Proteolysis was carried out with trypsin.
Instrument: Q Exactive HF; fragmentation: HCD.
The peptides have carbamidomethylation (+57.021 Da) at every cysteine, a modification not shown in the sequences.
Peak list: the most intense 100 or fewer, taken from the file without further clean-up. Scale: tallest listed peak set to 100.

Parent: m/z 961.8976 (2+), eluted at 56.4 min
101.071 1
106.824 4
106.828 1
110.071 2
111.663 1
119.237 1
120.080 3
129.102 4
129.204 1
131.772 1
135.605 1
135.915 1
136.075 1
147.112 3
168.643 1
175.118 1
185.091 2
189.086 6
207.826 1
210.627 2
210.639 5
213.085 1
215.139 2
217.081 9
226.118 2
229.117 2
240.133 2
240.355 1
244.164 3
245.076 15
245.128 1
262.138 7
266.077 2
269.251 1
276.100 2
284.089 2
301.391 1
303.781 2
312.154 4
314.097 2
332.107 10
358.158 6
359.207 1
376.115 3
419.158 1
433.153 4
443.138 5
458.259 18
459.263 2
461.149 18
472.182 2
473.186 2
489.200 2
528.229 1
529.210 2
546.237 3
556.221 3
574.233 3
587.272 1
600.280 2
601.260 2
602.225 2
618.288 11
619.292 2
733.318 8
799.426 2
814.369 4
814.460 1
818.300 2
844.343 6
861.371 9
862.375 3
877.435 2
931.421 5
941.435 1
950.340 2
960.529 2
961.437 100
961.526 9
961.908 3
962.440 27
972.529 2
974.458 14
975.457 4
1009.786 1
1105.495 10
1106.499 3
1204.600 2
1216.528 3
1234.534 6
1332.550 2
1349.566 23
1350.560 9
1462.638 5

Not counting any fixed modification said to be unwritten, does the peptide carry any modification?
No reportable modification.

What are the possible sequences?
SEDEIDEMLQDCPVDK
Posterior probability: 0.99

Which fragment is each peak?
1349.566 y11 | 458.259 y4 | 461.149 b4 | 245.076 int. ED | 974.458 y8 | 618.288 y5 | 332.107 b3 | 1105.495 y9 | 1350.560 y11 isotope | 217.081 b2 | 861.371 y7 | 733.318 y6 | 262.138 y2 | 1234.534 y10 | 358.158 int. DEI | 189.086 a2 | 844.343 y7-NH3 | 443.138 b4-H2O | 1462.638 y12 | 433.153 a4 | 312.154 int. PVD | 129.102 y1-H2O | 975.457 y8 isotope | 376.115 int. DEM | 1106.499 y9 isotope | 574.233 b5 | 546.237 a5 | 1216.528 y10-H2O | 147.112 y1 | 862.375 y7 isotope | 556.221 b5-H2O | 818.300 b7 | 314.097 b3-H2O | 489.200 int. IDEM | 472.182 int. DCPV | 619.292 y5 isotope | 229.117 int. ID | 600.280 y5-H2O | 459.263 y4 isotope | 601.260 y5-NH3 | 473.186 int. DEID | 101.071 Imm-Q

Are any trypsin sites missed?
There are none.

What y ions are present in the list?
y1, y2, y4, y5, y6, y7, y8, y9, y10, y11 and y12.

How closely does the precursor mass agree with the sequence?
Calculated m/z: 961.9033; error: -6.0 ppm.